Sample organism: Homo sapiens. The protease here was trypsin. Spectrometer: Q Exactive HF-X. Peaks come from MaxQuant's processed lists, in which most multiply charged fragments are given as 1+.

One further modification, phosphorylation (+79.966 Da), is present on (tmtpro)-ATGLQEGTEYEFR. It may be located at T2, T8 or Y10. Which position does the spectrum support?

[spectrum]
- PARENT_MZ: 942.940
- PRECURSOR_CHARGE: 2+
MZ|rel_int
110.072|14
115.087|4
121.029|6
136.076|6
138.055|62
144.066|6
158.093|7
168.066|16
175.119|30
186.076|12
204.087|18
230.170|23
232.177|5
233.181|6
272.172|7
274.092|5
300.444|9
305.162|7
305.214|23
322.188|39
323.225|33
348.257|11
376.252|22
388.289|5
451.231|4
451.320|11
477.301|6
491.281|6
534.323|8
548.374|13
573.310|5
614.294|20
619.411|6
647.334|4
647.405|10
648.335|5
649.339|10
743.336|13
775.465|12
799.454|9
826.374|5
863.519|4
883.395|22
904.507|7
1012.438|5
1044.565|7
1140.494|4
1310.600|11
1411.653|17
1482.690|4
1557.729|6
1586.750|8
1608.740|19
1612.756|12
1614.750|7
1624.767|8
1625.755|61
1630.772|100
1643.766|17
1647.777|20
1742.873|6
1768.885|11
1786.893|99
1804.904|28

Checked against y4 at 614.294 and y5 at 743.336: T8 fits, no fit for Y10. The ion evidence from b3 at 534.323, b4 at 647.405 and b5 at 775.465 matches a modified T8 and not a modification on T2. The location is T8: (tmtpro)-ATGLQEGT(ph)EYEFR.

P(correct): 0.99
Ion assignments:
Imm-Y 136.076
y1-NH3 158.093
y1 175.119
y2-NH3 305.162
cleaved tag 305.214
y2 322.188
a1 348.257
b1 376.252
y3 451.231
b2 477.301
b3 534.323
y4 614.294
a4 619.411
b4 647.405
y5 743.336
b5 775.465
y6-H3PO4 826.374
y7-H3PO4 883.395
b6 904.507
y8-H3PO4 1012.438
b8-H3PO4 1044.565
y9-H3PO4 1140.494
y11-H3PO4 1310.600
y12-H3PO4 1411.653